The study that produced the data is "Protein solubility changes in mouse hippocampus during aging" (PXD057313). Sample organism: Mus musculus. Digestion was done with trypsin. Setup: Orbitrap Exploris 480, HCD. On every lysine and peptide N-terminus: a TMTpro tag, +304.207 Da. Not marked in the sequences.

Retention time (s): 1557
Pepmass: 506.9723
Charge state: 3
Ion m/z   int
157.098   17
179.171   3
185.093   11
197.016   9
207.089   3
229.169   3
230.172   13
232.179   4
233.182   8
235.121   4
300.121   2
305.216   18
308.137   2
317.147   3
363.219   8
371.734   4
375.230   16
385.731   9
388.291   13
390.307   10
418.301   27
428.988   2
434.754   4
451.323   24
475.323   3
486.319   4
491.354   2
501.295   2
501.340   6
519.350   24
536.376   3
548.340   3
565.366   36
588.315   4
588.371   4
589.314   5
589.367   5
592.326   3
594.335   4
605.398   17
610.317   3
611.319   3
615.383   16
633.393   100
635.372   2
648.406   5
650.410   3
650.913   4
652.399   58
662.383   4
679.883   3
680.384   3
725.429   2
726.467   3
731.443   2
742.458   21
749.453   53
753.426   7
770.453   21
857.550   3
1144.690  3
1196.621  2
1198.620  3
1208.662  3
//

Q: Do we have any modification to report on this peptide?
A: No, nothing to report.

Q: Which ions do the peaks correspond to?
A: 451.323 y1; 565.366 y2; 652.399 y3; 749.453 y4; 375.230 y4^2; 418.301 b1; 519.350 b2; 633.393 b3; 770.453 b4; 385.731 b4^2; 548.340 y2-17; 635.372 y3-17; 731.443 y4-18; 434.754 y5-18^2; 501.340 b2-18; 615.383 b3-18; 753.426 b4-17; 390.307 a1; 491.354 a2; 605.398 a3; 742.458 a4; 501.295 parent-17^3; 157.098 int PS-28; 185.093 int PS; 235.121 int HP; 305.216 whole tag

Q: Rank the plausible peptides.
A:
  ITNHPSNK, probability 99%

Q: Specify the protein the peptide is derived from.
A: Methyl-CpG-binding domain protein 3 (Mbd3, Q9Z2D8), residues 115 to 122.

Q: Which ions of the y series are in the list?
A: y1, y2, y3 and y4.

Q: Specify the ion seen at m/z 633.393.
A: m/z: 633.393 | Ion: b3 | Description: the first 3 residues (ITN), charge 1+

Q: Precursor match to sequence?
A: The calculated value is m/z 506.9677, and the resulting error is +9.2 ppm.